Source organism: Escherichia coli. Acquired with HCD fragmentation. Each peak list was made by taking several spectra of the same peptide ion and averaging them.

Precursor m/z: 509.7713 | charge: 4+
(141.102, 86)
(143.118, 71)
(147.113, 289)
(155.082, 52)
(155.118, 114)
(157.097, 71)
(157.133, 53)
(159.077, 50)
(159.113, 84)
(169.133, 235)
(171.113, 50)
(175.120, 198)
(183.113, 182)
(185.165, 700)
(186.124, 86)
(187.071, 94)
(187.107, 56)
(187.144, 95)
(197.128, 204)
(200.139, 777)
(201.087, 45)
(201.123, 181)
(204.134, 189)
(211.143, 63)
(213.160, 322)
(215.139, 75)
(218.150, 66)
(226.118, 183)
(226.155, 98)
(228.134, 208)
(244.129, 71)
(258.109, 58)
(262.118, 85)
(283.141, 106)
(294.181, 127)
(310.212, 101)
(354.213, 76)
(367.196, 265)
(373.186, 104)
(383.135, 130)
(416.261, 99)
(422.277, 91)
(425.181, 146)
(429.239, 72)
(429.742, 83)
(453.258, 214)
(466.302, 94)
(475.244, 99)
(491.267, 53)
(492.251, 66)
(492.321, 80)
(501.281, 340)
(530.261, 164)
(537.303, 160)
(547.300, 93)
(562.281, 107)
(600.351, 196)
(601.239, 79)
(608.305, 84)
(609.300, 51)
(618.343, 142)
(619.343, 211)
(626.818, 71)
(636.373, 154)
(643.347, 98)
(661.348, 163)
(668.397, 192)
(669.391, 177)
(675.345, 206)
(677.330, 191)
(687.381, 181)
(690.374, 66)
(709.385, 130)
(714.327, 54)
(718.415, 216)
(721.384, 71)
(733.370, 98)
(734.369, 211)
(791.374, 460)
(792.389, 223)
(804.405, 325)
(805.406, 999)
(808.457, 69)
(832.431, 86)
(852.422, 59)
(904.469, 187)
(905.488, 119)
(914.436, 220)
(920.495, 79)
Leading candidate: KPQFVSPGQM(+15.99)GNIVDKFK
Confidence: 0.99
Modified residues: oxidation on M10; Formula: C92H146N24O26S; Calculated monoisotopic mass: 2035.0561 Da; Share of listed intensity explained: 17%; Bond coverage: 11 of 17
Identified fragments:
501.281  b4
147.113  y1
619.343  y5-NH3
675.345  y12(2+)
600.351  b5
687.381  b6
537.303  y4
636.373  y5
294.181  y2
643.347  y12-CH4SO(2+)
226.155  b2
422.277  y3
354.213  b3
626.818  y11(2+)